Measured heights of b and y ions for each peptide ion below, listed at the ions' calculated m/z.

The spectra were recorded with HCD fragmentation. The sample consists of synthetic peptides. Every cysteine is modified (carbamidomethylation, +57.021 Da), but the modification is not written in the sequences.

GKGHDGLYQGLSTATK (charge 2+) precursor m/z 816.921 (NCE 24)
m/z: 147.113, rel: 14, id: y1
m/z: 248.160, rel: 31, id: y2
m/z: 319.198, rel: 15, id: y3
m/z: 380.204, rel: 41, id: b4
m/z: 420.245, rel: 16, id: y4
m/z: 495.231, rel: 89, id: b5
m/z: 507.277, rel: 26, id: y5
m/z: 665.337, rel: 38, id: b7
m/z: 677.383, rel: 27, id: y7
m/z: 693.344, rel: 23, id: b14 2+
m/z: 695.852, rel: 37, id: y13 2+
m/z: 724.362, rel: 100, id: y14 2+
m/z: 743.868, rel: 74, id: b15 2+
m/z: 788.410, rel: 18, id: y15 2+
m/z: 805.441, rel: 22, id: y8
m/z: 828.400, rel: 21, id: b8
m/z: 956.458, rel: 21, id: b9
m/z: 968.505, rel: 35, id: y9
m/z: 1081.589, rel: 12, id: y10
m/z: 1126.564, rel: 17, id: b11
m/z: 1138.610, rel: 79, id: y11
m/z: 1213.596, rel: 9, id: b12
m/z: 1253.637, rel: 53, id: y12
m/z: 1314.644, rel: 12, id: b13
m/z: 1385.681, rel: 27, id: b14
m/z: 1447.718, rel: 11, id: y14

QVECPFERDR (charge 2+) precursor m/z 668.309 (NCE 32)
m/z: 175.119, rel: 100, id: y1
m/z: 228.134, rel: 17, id: b2
m/z: 290.146, rel: 10, id: y2
m/z: 357.177, rel: 20, id: b3
m/z: 410.209, rel: 13, id: y6 2+
m/z: 446.247, rel: 9, id: y3
m/z: 490.224, rel: 85, id: y7 2+
m/z: 517.208, rel: 5, id: b4
m/z: 554.746, rel: 15, id: y8 2+
m/z: 604.280, rel: 12, id: y9 2+
m/z: 819.411, rel: 15, id: y6
m/z: 890.371, rel: 3, id: b7
m/z: 979.441, rel: 6, id: y7
m/z: 1046.472, rel: 5, id: b8
m/z: 1108.484, rel: 12, id: y8
m/z: 1161.499, rel: 44, id: b9

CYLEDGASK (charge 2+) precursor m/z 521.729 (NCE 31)
m/z: 147.113, rel: 11, id: y1
m/z: 234.145, rel: 15, id: y2
m/z: 305.182, rel: 4, id: y3
m/z: 324.101, rel: 29, id: b2
m/z: 360.182, rel: 1, id: y7 2+
m/z: 362.203, rel: 20, id: y4
m/z: 437.185, rel: 11, id: b3
m/z: 477.230, rel: 23, id: y5
m/z: 606.273, rel: 47, id: y6
m/z: 719.357, rel: 100, id: y7
m/z: 882.420, rel: 16, id: y8

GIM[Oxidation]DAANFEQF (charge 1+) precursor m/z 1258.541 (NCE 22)
m/z: 294.145, rel: 10, id: y2
m/z: 318.148, rel: 3, id: b3
m/z: 423.187, rel: 5, id: y3
m/z: 433.175, rel: 2, id: b4
m/z: 504.212, rel: 17, id: b5
m/z: 570.256, rel: 6, id: y4
m/z: 575.249, rel: 36, id: b6
m/z: 684.299, rel: 40, id: y5
m/z: 689.292, rel: 40, id: b7
m/z: 755.336, rel: 34, id: y6
m/z: 826.373, rel: 10, id: y7
m/z: 836.361, rel: 93, id: b8
m/z: 941.400, rel: 11, id: y8
m/z: 965.403, rel: 86, id: b9
m/z: 1088.435, rel: 21, id: y9
m/z: 1093.462, rel: 100, id: b10

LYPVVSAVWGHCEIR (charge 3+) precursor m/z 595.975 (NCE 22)
m/z: 277.155, rel: 12, id: b2
m/z: 288.203, rel: 1, id: y2
m/z: 528.756, rel: 1, id: y8 2+
m/z: 564.274, rel: 1, id: y9 2+
m/z: 607.790, rel: 3, id: y10 2+
m/z: 657.325, rel: 15, id: y11 2+
m/z: 706.859, rel: 4, id: y12 2+
m/z: 755.385, rel: 100, id: y13 2+
m/z: 771.357, rel: 2, id: y6
m/z: 836.917, rel: 1, id: y14 2+
m/z: 957.436, rel: 2, id: y7
m/z: 1056.504, rel: 1, id: y8
m/z: 1214.573, rel: 1, id: y10

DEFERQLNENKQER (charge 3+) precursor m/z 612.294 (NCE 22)
m/z: 175.119, rel: 43, id: y1
m/z: 245.077, rel: 70, id: b2
m/z: 337.683, rel: 83, id: y5 2+
m/z: 392.145, rel: 12, id: b3
m/z: 402.204, rel: 12, id: y6 2+
m/z: 403.177, rel: 11, id: b6 2+
m/z: 432.220, rel: 40, id: y3
m/z: 459.225, rel: 21, id: y7 2+
m/z: 459.719, rel: 23, id: b7 2+
m/z: 516.741, rel: 21, id: b8 2+
m/z: 560.315, rel: 26, id: y4
m/z: 579.797, rel: 12, id: y9 2+
m/z: 581.262, rel: 15, id: b9 2+
m/z: 657.847, rel: 40, id: y10 2+
m/z: 674.358, rel: 28, id: y5
m/z: 795.903, rel: 100, id: y12 2+
m/z: 803.401, rel: 22, id: y6
m/z: 805.348, rel: 13, id: b6
m/z: 830.882, rel: 42, id: b13 2+
m/z: 917.444, rel: 25, id: y7
m/z: 918.432, rel: 20, id: b7
m/z: 1161.517, rel: 17, id: b9

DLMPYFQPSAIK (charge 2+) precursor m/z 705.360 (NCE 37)
m/z: 147.113, rel: 18, id: y1
m/z: 229.118, rel: 100, id: b2
m/z: 260.197, rel: 4, id: y2
m/z: 331.234, rel: 4, id: y3
m/z: 515.319, rel: 79, id: y5
m/z: 525.785, rel: 9, id: y9 2+
m/z: 643.377, rel: 4, id: y6
m/z: 790.446, rel: 31, id: y7
m/z: 953.509, rel: 26, id: y8
m/z: 1050.562, rel: 34, id: y9

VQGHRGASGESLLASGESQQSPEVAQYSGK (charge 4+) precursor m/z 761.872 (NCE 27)
m/z: 147.113, rel: 2, id: y1
m/z: 204.134, rel: 6, id: y2
m/z: 228.134, rel: 4, id: b2
m/z: 291.166, rel: 12, id: y3
m/z: 376.701, rel: 1, id: y7 2+
m/z: 397.207, rel: 1, id: b8 2+
m/z: 422.215, rel: 1, id: b4
m/z: 454.230, rel: 18, id: y4
m/z: 455.241, rel: 6, id: b14 3+
m/z: 484.251, rel: 1, id: b15 3+
m/z: 489.748, rel: 44, id: y9 2+
m/z: 533.264, rel: 11, id: y10 2+
m/z: 533.755, rel: 23, id: b11 2+
m/z: 546.273, rel: 5, id: b17 3+
m/z: 575.283, rel: 9, id: b18 3+
m/z: 578.316, rel: 1, id: b5
m/z: 582.288, rel: 13, id: y5
m/z: 590.297, rel: 48, id: b12 2+
m/z: 597.293, rel: 4, id: y11 2+
m/z: 617.970, rel: 4, id: b19 3+
m/z: 646.839, rel: 55, id: b13 2+
m/z: 653.325, rel: 28, id: y6
m/z: 660.656, rel: 6, id: b20 3+
m/z: 661.323, rel: 6, id: y12 2+
m/z: 682.357, rel: 58, id: b14 2+
m/z: 689.667, rel: 10, id: b21 3+
m/z: 704.839, rel: 1, id: y13 2+
m/z: 706.374, rel: 2, id: b7
m/z: 725.873, rel: 23, id: b15 2+
m/z: 752.394, rel: 17, id: y7
m/z: 754.384, rel: 14, id: b16 2+
m/z: 765.032, rel: 2, id: b23 3+
m/z: 818.906, rel: 50, id: b17 2+
m/z: 841.387, rel: 1, id: y16 2+
m/z: 862.422, rel: 20, id: b18 2+
m/z: 864.420, rel: 2, id: b26 3+
m/z: 876.905, rel: 2, id: y17 2+
m/z: 881.436, rel: 8, id: y8
m/z: 926.451, rel: 22, id: b19 2+
m/z: 978.489, rel: 100, id: y9
m/z: 982.471, rel: 2, id: y29 3+
m/z: 990.480, rel: 18, id: b20 2+
m/z: 1033.996, rel: 21, id: b21 2+
m/z: 1065.521, rel: 45, id: y10
m/z: 1066.502, rel: 27, id: b11
m/z: 1147.044, rel: 5, id: b23 2+
m/z: 1179.587, rel: 8, id: b12
m/z: 1193.580, rel: 12, id: y11
m/z: 1196.578, rel: 1, id: b24 2+
m/z: 1232.097, rel: 2, id: b25 2+
m/z: 1292.671, rel: 6, id: b13
m/z: 1296.126, rel: 1, id: b26 2+
m/z: 1321.638, rel: 1, id: y12
m/z: 1363.708, rel: 4, id: b14

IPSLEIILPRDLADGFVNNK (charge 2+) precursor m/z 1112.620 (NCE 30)
m/z: 147.113, rel: 12, id: y1
m/z: 211.144, rel: 16, id: b2
m/z: 261.156, rel: 33, id: y2
m/z: 298.176, rel: 26, id: b3
m/z: 375.199, rel: 63, id: y3
m/z: 411.260, rel: 10, id: b4
m/z: 474.267, rel: 22, id: y4
m/z: 540.303, rel: 66, id: b5
m/z: 653.387, rel: 73, id: b6
m/z: 678.357, rel: 84, id: y6
m/z: 766.471, rel: 55, id: b7
m/z: 793.384, rel: 11, id: y7
m/z: 842.973, rel: 13, id: y15 2+
m/z: 864.421, rel: 8, id: y8
m/z: 879.555, rel: 27, id: b8
m/z: 907.494, rel: 11, id: y16 2+
m/z: 925.525, rel: 7, id: b17 2+
m/z: 964.036, rel: 12, id: y17 2+
m/z: 977.505, rel: 33, id: y9
m/z: 982.546, rel: 11, id: b18 2+
m/z: 1007.552, rel: 27, id: y18 2+
m/z: 1039.568, rel: 8, id: b19 2+
m/z: 1056.078, rel: 51, id: y19 2+
m/z: 1247.736, rel: 11, id: b11
m/z: 1345.686, rel: 100, id: y12
m/z: 1431.857, rel: 13, id: b13
m/z: 1458.770, rel: 43, id: y13
m/z: 1546.884, rel: 58, id: b14
m/z: 1571.854, rel: 26, id: y14
m/z: 1684.938, rel: 16, id: y15
m/z: 1750.974, rel: 13, id: b16
m/z: 1850.042, rel: 16, id: b17

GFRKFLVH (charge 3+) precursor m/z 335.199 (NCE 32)
m/z: 156.077, rel: 100, id: y1
m/z: 205.097, rel: 1, id: b2
m/z: 255.145, rel: 17, id: y2
m/z: 258.152, rel: 1, id: y4 2+
m/z: 318.684, rel: 3, id: b5 2+
m/z: 368.229, rel: 5, id: y3
m/z: 375.227, rel: 1, id: b6 2+
m/z: 400.250, rel: 1, id: y6 2+
m/z: 489.293, rel: 7, id: b4
m/z: 515.298, rel: 2, id: y4
m/z: 636.362, rel: 2, id: b5
m/z: 749.446, rel: 1, id: b6

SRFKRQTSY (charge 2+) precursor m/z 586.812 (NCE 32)
m/z: 182.081, rel: 40, id: y1
m/z: 244.140, rel: 38, id: b2
m/z: 269.113, rel: 29, id: y2
m/z: 338.206, rel: 30, id: b5 2+
m/z: 402.235, rel: 14, id: b6 2+
m/z: 452.759, rel: 15, id: b7 2+
m/z: 496.275, rel: 18, id: b8 2+
m/z: 675.405, rel: 13, id: b5
m/z: 782.416, rel: 26, id: y6
m/z: 929.484, rel: 100, id: y7